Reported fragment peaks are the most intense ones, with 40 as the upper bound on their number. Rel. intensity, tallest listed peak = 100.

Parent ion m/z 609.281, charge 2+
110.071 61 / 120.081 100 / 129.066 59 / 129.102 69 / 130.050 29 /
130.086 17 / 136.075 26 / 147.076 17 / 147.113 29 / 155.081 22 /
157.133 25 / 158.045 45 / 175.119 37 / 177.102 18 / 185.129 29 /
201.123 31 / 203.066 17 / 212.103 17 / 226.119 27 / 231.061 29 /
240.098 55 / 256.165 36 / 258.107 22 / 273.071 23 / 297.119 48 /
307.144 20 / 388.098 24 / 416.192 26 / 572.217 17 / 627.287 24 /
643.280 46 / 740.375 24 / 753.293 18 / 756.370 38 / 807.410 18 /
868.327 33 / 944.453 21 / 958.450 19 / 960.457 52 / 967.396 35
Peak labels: 175.119 y1 | 643.280 y4 | 756.370 y5 | 960.457 y7 | 258.107 b2 | 240.098 b2-H2O | 297.119 b3-H2O | 120.081 imm F | 136.075 imm Y
Leading candidate: EQGFLSYW(diox)R
Estimated probability: 85%
Lower-ranked matches: anything else (prob. 15%)
Formula: C56H76N14O17
Share of listed intensity explained: 33%
Source protein: ADP/ATP translocase 4 (Slc25a31, Q3V132)
Organism: Mus musculus
Order not fixed by the main ion series: E1-Q2, G3-F4, S6-W8

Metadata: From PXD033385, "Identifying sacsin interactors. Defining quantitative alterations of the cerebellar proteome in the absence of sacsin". Organisms in this study: Homo sapiens and Mus musculus. Experimental condition: strain: C57BL/6; material: cerebellum; genotype: wild type; extract: whole tissue lysate (8 M urea); method: Orbitrap Exploris 480. Proteolysis: trypsin. Fragment ions were generated by HCD.